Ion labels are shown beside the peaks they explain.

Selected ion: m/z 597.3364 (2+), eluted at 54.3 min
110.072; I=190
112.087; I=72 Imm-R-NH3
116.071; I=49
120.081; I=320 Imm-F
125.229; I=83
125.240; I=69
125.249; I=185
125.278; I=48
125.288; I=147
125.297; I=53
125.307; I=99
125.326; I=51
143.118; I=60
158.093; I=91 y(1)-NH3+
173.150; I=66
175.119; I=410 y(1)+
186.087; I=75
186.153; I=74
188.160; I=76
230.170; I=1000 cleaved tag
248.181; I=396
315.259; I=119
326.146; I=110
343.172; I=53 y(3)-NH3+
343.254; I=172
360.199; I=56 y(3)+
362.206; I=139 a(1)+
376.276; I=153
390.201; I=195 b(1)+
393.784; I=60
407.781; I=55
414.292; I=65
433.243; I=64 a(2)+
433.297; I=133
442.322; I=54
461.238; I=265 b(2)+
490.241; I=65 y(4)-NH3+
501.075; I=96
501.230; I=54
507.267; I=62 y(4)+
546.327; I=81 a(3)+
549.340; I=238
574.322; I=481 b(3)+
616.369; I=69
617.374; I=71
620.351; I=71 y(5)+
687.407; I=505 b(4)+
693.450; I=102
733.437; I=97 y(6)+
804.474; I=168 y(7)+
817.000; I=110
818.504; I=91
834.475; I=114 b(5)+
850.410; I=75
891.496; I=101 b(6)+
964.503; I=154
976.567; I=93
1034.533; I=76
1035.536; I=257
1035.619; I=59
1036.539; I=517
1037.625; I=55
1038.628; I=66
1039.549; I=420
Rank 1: (tmt)-C(cam)ALLFGQR 99%
Elemental formula: C50[13C]4H89N14[15N]O13S | Calculated mass: 1192.6590 Da | Mass error: -0.6 ppm | Backbone bonds with an ion: 7 of 7 | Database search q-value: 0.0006 | From protein: Formimidoyltransferase-cyclodeaminase (ftcd, A0A8C5C192) | Protein's organism: Gadus morhua | Precursor neutral mass: 1192.658 Da | Residues the ladder does not order: none

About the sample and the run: The specimen is from Gadus morhua. Sample details: material: liver. The enzyme used for digestion was trypsin. Acquisition details: instrument Q Exactive, fragmentation HCD.